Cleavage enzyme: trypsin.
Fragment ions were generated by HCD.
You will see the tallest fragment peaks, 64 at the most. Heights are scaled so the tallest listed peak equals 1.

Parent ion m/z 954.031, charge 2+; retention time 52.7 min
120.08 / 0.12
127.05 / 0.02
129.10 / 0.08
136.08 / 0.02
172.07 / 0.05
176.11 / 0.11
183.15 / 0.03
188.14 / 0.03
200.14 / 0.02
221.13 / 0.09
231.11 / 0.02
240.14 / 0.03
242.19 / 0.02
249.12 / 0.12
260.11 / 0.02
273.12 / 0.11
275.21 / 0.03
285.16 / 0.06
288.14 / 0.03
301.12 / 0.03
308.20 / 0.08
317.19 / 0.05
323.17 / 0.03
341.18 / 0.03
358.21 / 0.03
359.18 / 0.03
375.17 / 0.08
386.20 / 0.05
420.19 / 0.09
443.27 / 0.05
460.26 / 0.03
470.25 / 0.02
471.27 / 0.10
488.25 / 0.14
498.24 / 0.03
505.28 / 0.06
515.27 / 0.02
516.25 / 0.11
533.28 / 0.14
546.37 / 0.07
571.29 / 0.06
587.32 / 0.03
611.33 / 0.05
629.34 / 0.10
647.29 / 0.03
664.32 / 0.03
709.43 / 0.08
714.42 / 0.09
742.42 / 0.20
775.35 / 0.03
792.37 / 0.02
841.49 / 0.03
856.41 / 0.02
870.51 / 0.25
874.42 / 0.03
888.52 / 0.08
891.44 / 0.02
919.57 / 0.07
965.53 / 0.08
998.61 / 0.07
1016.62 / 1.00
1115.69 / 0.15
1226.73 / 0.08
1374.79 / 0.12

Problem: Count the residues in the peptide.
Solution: A total of 17 residues.

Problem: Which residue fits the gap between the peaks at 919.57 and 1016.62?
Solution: The gap amounts to 97.05; the matching residue is proline (P) at residue mass 97.05.

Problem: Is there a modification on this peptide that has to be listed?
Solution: No reportable modification.

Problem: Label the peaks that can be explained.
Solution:
275.21 → y2
546.37 → y5
709.43 → y6
919.57 → y8
1016.62 → y9
1115.69 → y10
1374.79 → y12
249.12 → b2
420.19 → b4
533.28 → b5
664.32 → b6
792.37 → b7
891.44 → b8
129.10 → y1-H2O
998.61 → y9-H2O
1226.73 → y11-NH3
231.11 → b2-H2O
288.14 → b3-H2O
515.27 → b5-H2O
516.25 → b5-NH3
647.29 → b6-NH3
775.35 → b7-NH3
874.42 → b8-NH3
221.13 → a2
505.28 → a5
172.07 → internal GN
242.19 → internal LK
260.11 → internal MQ
273.12 → internal TGN
285.16 → internal GNI
308.20 → internal PPL
359.18 → internal NIM
386.20 → internal TGNI
471.27 → internal PPLY
120.08 → immonium F
136.08 → immonium Y

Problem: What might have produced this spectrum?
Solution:
1. FTGNIMQVPPLYSALKK | 0.99

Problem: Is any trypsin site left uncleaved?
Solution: n = 1; after K16.

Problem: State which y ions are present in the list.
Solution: y2, y5, y6, y8, y9, y10 and y12.

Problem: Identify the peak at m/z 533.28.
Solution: The annotation at m/z 533.28 is b5, which stands for the first 5 residues (FTGNI), charge 1+.

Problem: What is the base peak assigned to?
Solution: The peak at m/z 1016.62 is assigned to y9, which represents the last 9 residues (PPLYSALKK), charge 1+.